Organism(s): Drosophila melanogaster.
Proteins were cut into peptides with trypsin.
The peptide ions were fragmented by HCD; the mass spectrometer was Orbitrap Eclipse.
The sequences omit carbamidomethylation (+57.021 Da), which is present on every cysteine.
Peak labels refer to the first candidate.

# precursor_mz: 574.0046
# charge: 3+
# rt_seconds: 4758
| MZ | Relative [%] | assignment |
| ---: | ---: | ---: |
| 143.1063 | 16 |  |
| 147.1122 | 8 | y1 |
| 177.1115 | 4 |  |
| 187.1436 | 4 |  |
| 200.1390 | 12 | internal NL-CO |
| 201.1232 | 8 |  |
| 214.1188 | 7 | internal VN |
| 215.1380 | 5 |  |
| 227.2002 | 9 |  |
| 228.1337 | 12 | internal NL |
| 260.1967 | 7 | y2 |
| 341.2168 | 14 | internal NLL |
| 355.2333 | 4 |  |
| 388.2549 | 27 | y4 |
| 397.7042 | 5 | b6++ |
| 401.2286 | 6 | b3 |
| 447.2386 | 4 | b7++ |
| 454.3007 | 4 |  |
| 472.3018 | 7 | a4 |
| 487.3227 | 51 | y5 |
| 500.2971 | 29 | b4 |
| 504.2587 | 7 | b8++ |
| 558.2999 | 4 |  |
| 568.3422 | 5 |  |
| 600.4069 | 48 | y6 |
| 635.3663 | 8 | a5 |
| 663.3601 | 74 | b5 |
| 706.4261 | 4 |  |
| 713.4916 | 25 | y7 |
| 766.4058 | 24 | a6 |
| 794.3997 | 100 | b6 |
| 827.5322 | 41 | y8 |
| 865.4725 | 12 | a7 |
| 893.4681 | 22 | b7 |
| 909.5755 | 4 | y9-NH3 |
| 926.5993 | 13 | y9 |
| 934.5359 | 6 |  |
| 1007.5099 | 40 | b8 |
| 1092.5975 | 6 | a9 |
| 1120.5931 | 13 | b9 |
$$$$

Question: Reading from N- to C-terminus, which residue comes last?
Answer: Lysine, symbol K.

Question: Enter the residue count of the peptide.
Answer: A total of 15 residues.

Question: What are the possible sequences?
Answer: RPFVYMVNLLVGALK (99%)